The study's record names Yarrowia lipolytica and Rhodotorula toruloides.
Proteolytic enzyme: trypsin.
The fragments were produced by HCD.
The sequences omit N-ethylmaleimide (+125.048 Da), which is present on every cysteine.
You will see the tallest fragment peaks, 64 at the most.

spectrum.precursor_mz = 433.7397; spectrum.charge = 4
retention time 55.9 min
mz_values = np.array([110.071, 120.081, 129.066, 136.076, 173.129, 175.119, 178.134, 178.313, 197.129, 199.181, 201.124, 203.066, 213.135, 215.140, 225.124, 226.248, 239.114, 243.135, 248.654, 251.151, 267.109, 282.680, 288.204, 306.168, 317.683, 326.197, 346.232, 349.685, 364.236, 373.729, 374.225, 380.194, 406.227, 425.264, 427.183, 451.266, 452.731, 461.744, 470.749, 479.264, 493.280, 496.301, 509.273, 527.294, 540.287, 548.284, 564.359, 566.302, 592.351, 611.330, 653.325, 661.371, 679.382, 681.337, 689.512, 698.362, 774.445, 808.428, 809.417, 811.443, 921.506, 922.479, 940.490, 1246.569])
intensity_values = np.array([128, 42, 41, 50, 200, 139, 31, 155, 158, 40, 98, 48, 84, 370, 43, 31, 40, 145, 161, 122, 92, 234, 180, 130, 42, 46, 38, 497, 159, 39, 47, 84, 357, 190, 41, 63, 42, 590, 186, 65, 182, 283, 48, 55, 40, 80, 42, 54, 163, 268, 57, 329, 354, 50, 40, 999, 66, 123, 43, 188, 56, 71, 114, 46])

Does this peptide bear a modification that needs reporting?
No.

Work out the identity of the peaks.
110.07 = immonium H, 173.13 = SL-CO internal, 175.12 = y1, 199.18 = a2, 201.12 = SL internal, 203.07 = SD internal, 213.14 = y3++, 215.14 = LE-CO internal, 225.12 = LE-H2O internal, 239.11 = HE-CO internal, 243.14 = LE internal, 248.65 = y4++, 251.15 = LH internal, 267.11 = HE internal, 288.20 = y2, 306.17 = y5++, 349.69 = y6++, 364.24 = b3, 380.19 = LHE internal, 406.23 = y7++, 425.26 = y3, 461.74 = y8-H2O++, 470.75 = y8++, 479.26 = LHEV internal, 493.28 = b4, 496.30 = y4, 527.29 = y9++, 540.29 = y14+++, 592.35 = b5, 611.33 = y5, 661.37 = b6-H2O, 679.38 = b6, 681.34 = y6-NH3, 698.36 = y6, 811.44 = y7, 921.51 = b8, 922.48 = y8-H2O, 940.49 = y8

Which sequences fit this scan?
ILHEVSLEISDAHLR (near certain, 99%)

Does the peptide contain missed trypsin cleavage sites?
Missed sites: 0.

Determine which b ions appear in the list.
b3, b4, b5, b6 and b8.

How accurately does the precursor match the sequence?
A theoretical m/z of 433.7402 puts the error at -1.1 ppm.

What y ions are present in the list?
y1, y2, y3, y4, y5, y6, y7, y8, y9 and y14.